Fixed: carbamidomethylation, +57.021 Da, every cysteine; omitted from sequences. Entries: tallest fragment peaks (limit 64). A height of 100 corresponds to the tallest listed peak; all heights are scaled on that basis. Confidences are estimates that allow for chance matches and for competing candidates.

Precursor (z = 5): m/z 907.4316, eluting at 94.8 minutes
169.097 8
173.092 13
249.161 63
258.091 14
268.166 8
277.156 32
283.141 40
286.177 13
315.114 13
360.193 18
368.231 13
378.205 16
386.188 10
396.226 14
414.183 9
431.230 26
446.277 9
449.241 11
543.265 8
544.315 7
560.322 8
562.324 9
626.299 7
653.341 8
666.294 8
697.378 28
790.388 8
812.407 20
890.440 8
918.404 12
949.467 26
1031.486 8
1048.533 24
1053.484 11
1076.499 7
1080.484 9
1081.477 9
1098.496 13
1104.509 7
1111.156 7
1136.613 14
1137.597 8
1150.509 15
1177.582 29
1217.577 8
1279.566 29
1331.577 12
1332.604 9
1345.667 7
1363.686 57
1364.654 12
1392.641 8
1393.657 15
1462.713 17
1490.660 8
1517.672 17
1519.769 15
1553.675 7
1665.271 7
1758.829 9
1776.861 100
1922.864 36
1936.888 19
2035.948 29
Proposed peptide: YLTALPANIM[+15.9949]TPTIFGHHCAEELCPCGVSVEVHDHNWIK 90%
Monoisotopic mass: 4532.1174 Da
Error: +0.9 ppm
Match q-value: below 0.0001
From protein: Cytosol aminopeptidase (g.14109, A0A1B6FE83)
Residues: 214-252
Order not shown by the fragments: Y1-L2, P6-L23, P25-C26, G27-V28, S29-V30, W37-K39
Fragment assignments:
- 169.097: int(PA)
- 173.092: int(TA)
- 249.161: a2
- 258.091: int(CP)
- 268.166: int(LTA-H2O)
- 277.156: b2
- 283.141: int(PAN)
- 286.177: int(LTA)
- 315.114: int(PCG)
- 360.193: b3-H2O
- 378.205: b3
- 396.226: int(LPAN)
- 414.183: int(PCGV)
- 431.230: b4-H2O
- 446.277: y3
- 449.241: b4
- 543.265: int(PANIM[+15.9949])
- 544.315: b5-H2O
- 560.322: y4
- 562.324: b5
- 653.341: int(PTIFGH)
- 697.378: y5
- 812.407: y6
- 949.467: y7
- 1048.533: y8
- 1177.582: y9
- 1345.667: y11-H2O
- 1363.686: y11
- 1519.769: y13
- 1758.829: y15-H2O
- 1776.861: y15
- 1936.888: y16
- 2035.948: b36-NH3^2

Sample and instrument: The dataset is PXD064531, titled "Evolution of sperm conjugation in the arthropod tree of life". Recorded for this sample: organism: Cuerna striata; material: spermatostyles (pooled from several males); extract: SDS-PAGE gel slice, in-gel tryptic digest; fraction: gel slice 3. The enzyme used for digestion was trypsin. The instrument in this experiment was Orbitrap Fusion Lumos.